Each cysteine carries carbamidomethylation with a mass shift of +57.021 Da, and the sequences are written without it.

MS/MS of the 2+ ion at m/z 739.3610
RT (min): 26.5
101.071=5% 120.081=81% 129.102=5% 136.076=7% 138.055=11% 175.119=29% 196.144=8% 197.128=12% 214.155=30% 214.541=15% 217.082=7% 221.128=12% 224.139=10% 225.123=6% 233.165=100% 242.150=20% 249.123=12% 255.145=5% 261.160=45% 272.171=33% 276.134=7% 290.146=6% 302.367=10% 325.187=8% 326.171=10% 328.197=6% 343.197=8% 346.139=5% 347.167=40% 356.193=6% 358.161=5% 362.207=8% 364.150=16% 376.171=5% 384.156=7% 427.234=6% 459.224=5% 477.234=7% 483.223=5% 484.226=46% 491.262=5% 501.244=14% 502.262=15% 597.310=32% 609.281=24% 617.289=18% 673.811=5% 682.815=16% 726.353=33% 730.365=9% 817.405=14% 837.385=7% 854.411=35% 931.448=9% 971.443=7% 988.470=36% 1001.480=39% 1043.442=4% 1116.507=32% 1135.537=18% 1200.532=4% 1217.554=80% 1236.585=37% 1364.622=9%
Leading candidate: IFTDFQELHGDR
Est. probability: 99%
Modifications: none; Chemical formula: C66H96N18O21; Calculated mass: 1476.6997 Da; Mass error: +5.2 ppm; Bonds covered: 11 of 11; Taxon: Legionella pneumophila; Residues the ladder does not order: none
Fragment matches:
mz,ion
101.071,imm Q
120.081,imm F
175.119,y1
217.082,int TD
221.128,int FT-CO
233.165,a2
249.123,int FT
261.160,b2
276.134,int FQ
290.146,y2
346.139,int FTD-H2O
347.167,y3
362.207,b3
364.150,int FTD
459.224,b4-H2O
477.234,b4
484.226,y4
501.244,y8 2+
597.310,y5
609.281,y10 2+
673.811,y11-H2O 2+
682.815,y11 2+
726.353,y6
837.385,y7-NH3
854.411,y7
1001.480,y8
1116.507,y9
1200.532,y10-NH3
1217.554,y10
1364.622,y11
Another precursor seems to contribute: QLTFGNSIDTEPR (2+), giving b2 242.150, y2 272.171, b3 343.197, y4 502.262, y5 617.289, y7 817.405, y8 931.448, y9 988.470, y10 1135.537, y11 1236.585

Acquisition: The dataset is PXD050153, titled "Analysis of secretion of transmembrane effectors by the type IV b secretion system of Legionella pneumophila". Taxonomy: Legionella pneumophila. Protease for the digest: trypsin. Recorded with HCD fragmentation (instrument: Q Exactive).